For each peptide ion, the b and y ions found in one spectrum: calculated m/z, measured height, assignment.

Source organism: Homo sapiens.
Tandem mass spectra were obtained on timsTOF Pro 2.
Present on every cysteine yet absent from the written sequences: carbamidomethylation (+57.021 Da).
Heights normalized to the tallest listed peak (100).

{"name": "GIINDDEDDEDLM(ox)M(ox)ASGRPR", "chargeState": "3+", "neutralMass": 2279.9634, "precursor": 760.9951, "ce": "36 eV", "data": [[284.197, 48, "b3"], [398.240, 52, "b4"], [428.273, 74, "y3"], [469.221, 75, "y8^2+"], [513.267, 48, "b5"], [583.276, 33, "y10^2+"], [643.363, 66, "y6"], [647.798, 56, "y11^2+"], [762.825, 66, "y13^2+"], [872.363, 55, "b8"], [884.859, 100, "y15^2+"], [937.434, 47, "y8"], [942.373, 58, "y16^2+"], [999.394, 83, "y17^2+"], [1050.518, 67, "y9"], [1055.936, 77, "y18^2+"]]}

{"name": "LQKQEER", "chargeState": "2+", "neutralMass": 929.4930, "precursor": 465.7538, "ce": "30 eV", "data": [[242.150, 71, "b2"], [304.162, 84, "y2"], [433.204, 47, "y3"], [498.303, 78, "b4"], [561.263, 59, "y4"], [627.346, 31, "b5"], [689.358, 100, "y5"], [817.416, 87, "y6"]]}

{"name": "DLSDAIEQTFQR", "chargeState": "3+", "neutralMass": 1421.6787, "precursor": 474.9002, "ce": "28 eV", "data": [[431.177, 35, "b4"], [450.246, 30, "y3"], [502.214, 36, "b5"], [551.294, 100, "y4"], [615.298, 21, "b6"], [679.352, 30, "y5"], [808.395, 16, "y6"], [921.479, 21, "y7"]]}

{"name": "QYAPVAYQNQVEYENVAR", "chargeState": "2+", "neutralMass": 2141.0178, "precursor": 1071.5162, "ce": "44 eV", "data": [[292.129, 100, "b2"], [345.224, 83, "y3"], [363.166, 60, "b3"], [459.267, 32, "y4"], [630.325, 59, "b6"], [1035.489, 43, "b9"], [1221.586, 92, "y10"]]}

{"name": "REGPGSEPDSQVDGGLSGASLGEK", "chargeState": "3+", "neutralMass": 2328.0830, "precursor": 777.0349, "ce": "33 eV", "data": [[286.151, 31, "b2"], [343.172, 50, "b3"], [446.261, 46, "y4"], [497.247, 44, "b5"], [506.720, 58, "b10^2+"], [570.749, 43, "b11^2+"], [584.279, 23, "b6"], [595.307, 31, "y13^2+"], [604.330, 31, "y6"], [620.284, 60, "b12^2+"], [659.336, 40, "y14^2+"], [661.352, 31, "y7"], [677.797, 35, "b13^2+"], [713.321, 43, "b7"], [734.819, 41, "b15^2+"], [748.384, 56, "y8"], [791.361, 53, "b16^2+"], [808.892, 36, "y17^2+"], [861.468, 26, "y9"], [898.906, 100, "b19^2+"], [925.401, 31, "b9"], [975.511, 27, "y11"], [1090.537, 22, "y12"], [1189.606, 22, "y13"]]}

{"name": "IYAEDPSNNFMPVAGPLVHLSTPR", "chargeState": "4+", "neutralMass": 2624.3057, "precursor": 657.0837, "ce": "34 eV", "data": [[277.155, 30, "b2"], [348.192, 37, "b3"], [460.251, 35, "y4"], [510.303, 24, "y9^2+"], [538.814, 43, "y10^2+"], [573.336, 50, "y5"], [574.333, 38, "y11^2+"], [592.261, 27, "b5"], [623.867, 35, "y12^2+"], [672.393, 100, "y13^2+"], [710.394, 44, "y6"], [737.914, 46, "y14^2+"], [776.346, 22, "b7"], [809.463, 20, "y7"], [868.469, 31, "y16^2+"], [890.389, 36, "b8"], [1004.432, 30, "b9"], [1019.600, 20, "y9"], [1076.621, 23, "y10"], [1147.658, 40, "y11"], [1151.500, 26, "b10"], [1246.727, 6, "y12"], [1343.779, 22, "y13"]]}

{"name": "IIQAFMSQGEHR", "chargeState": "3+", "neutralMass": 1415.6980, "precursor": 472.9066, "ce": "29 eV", "data": [[312.178, 45, "y2"], [313.654, 53, "y5^2+"], [357.170, 35, "y6^2+"], [422.690, 65, "y7^2+"], [426.271, 39, "b4"], [496.224, 89, "y8^2+"], [498.242, 55, "y4"], [573.340, 18, "b5"], [595.772, 52, "y10^2+"], [626.300, 60, "y5"], [652.314, 18, "y11^2+"], [713.333, 100, "y6"], [844.373, 47, "y7"], [991.441, 48, "y8"], [1062.479, 17, "y9"]]}

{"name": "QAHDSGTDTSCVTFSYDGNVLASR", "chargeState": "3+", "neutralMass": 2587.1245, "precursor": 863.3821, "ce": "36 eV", "data": [[333.188, 83, "y3"], [446.272, 88, "y4"], [500.702, 18, "b10^2+"], [541.267, 70, "y10^2+"], [614.801, 99, "y11^2+"], [680.775, 75, "b13^2+"], [716.405, 54, "y7"], [754.310, 100, "b14^2+"], [812.317, 70, "b8"], [831.432, 23, "y8"], [994.495, 65, "y9"], [1081.527, 59, "y10"]]}

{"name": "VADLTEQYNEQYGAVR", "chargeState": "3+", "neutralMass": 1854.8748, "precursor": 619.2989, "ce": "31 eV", "data": [[399.224, 55, "b4"], [402.246, 100, "y4"], [550.262, 68, "y9^2+"], [565.309, 54, "y5"], [693.368, 66, "y6"], [822.410, 28, "y7"], [920.436, 57, "b8"], [936.453, 36, "y8"], [1034.479, 56, "b9"], [1291.580, 52, "b11"]]}

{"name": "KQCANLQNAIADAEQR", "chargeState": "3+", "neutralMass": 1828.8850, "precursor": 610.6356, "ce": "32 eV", "data": [[303.178, 19, "y2"], [401.706, 50, "y7^2+"], [417.191, 46, "b3"], [422.211, 36, "b7^2+"], [432.220, 29, "y3"], [479.232, 38, "b8^2+"], [488.229, 26, "b4"], [503.257, 27, "y4"], [514.751, 81, "b9^2+"], [602.271, 28, "b5"], [618.284, 54, "y5"], [664.325, 27, "b12^2+"], [689.321, 100, "y6"], [715.356, 24, "b6"], [802.405, 41, "y7"], [828.394, 21, "b15^2+"], [843.414, 19, "b7"], [873.442, 22, "y8"], [957.457, 23, "b8"], [987.485, 44, "y9"], [1028.494, 15, "b9"], [1115.544, 11, "y10"], [1228.628, 21, "y11"]]}

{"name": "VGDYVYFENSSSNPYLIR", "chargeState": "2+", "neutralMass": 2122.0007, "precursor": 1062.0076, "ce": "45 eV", "data": [[272.124, 24, "b3"], [288.203, 44, "y2"], [401.287, 20, "y3"], [435.187, 38, "b4"], [534.256, 51, "b5"], [661.403, 100, "y5"], [697.319, 24, "b6"], [775.446, 33, "y6"], [844.388, 28, "b7"], [862.478, 36, "y7"], [973.430, 46, "b8"], [1036.542, 34, "y9"], [1150.585, 36, "y10"], [1279.628, 24, "y11"], [1426.696, 21, "y12"], [1589.759, 29, "y13"], [1688.828, 28, "y14"]]}

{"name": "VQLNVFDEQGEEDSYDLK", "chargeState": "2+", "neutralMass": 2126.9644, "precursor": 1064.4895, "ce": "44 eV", "data": [[341.218, 100, "b3"], [375.224, 85, "y3"], [455.261, 81, "b4"], [554.330, 54, "b5"], [625.319, 58, "y5"], [701.398, 72, "b6"], [1055.453, 61, "y9"], [1183.511, 69, "y10"], [1259.590, 60, "b11"]]}

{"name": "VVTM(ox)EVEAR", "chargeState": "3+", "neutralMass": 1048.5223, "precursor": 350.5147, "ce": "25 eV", "data": [[246.156, 77, "y2"], [375.199, 75, "y3"], [447.227, 73, "b4"], [474.267, 93, "y4"], [603.310, 100, "y5"]]}

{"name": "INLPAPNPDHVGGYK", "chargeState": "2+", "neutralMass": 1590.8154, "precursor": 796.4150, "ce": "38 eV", "data": [[228.134, 88, "b2"], [341.218, 83, "b3"], [438.271, 64, "b4"], [509.308, 100, "b5"], [523.287, 20, "y5"], [660.346, 51, "y6"], [720.404, 62, "b7"], [775.373, 27, "y7"], [817.457, 5, "b8"], [872.426, 57, "y8"], [1069.542, 46, "b10"], [1083.522, 48, "y10"], [1154.559, 35, "y11"], [1251.612, 25, "y12"], [1364.696, 41, "y13"]]}